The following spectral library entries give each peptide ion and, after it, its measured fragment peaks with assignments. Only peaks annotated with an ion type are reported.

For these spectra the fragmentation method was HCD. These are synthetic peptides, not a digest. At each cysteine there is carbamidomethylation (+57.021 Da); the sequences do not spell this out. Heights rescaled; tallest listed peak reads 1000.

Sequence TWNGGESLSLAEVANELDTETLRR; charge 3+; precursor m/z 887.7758
159.092:24 imm(W)
172.072:13 int(NG)
175.119:17 y1
229.093:11 int(NGG)
260.139:427 a2
270.123:13 b2-H2O
288.134:444 b2
301.130:20 int(WN)
388.224:22 y6++
402.177:45 b3
415.175:15 int(WNGG)
459.196:19 b4
499.195:12 b5-NH3
627.256:12 b6-H2O
628.239:14 b6-NH3
645.263:14 b6
659.344:15 y11++
708.874:24 y12++
773.395:29 y13++
775.442:55 y6
808.917:83 y14++
854.093:20 y23+++
865.461:59 y15++
882.108:127 precursor-NH3+++
908.975:216 y16++
965.519:109 y17++
1009.032:255 y18++
1073.553:93 y19++
1102.067:160 y20++
1121.561:15 y21-H2O++
1130.581:438 y21++
1179.092:131 y22-NH3++
1187.604:1000 y22++
Chance of being right: 99%

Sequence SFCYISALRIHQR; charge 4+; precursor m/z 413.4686
110.071:293 imm(H)
112.087:117 imm(R-NH3)
120.081:1000 imm(F)
131.081:90 int(SA-CO)
133.043:341 imm(C(cam))
136.076:527 imm(Y)
158.093:129 y1-NH3
159.076:82 int(SA)
175.119:735 y1
207.113:785 a2
235.107:136 b2
251.150:78 int(IH)
266.123:99 int(HQ)
286.151:85 y2-NH3
296.106:397 int(CY-CO)
303.178:135 y2
324.101:72 int(CY)
395.138:115 b3
403.243:77 y6-NH3++
411.757:99 y6++
440.234:155 y3
447.276:181 y7++
482.276:127 y8-NH3++
490.791:862 y8++
547.333:345 y9++
553.321:203 y4
628.869:122 y10++
692.398:114 y5-NH3
805.476:72 y6-NH3
963.555:93 y8-NH3
Chance of being right: 99%

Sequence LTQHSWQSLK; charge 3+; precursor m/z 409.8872
110.071:464 imm(H)
129.102:1000 y1-H2O
130.086:353 y1-NH3
147.113:646 y1
159.092:72 imm(W)
173.128:137 int(SL-CO)
183.112:117 int(SL-H2O)
187.144:264 a2
197.128:69 b2-H2O
201.124:97 int(SL)
215.139:142 b2
225.099:149 int(HS)
230.113:227 int(TQ)
260.197:262 y2
329.180:99 int(QSL)
347.230:281 y3
367.173:187 int(TQH)
402.175:76 int(SWQ)
434.226:417 y7-H2O++
443.232:601 y7++
457.277:78 y4-H2O
458.265:127 y4-NH3
475.285:147 y4
498.255:278 y8-H2O++
498.752:320 y8-NH3++
548.781:108 y9-H2O++
557.783:207 y9++
661.369:245 y5
748.397:627 y6
867.447:99 y7-H2O
885.455:510 y7
Chance of being right: 99%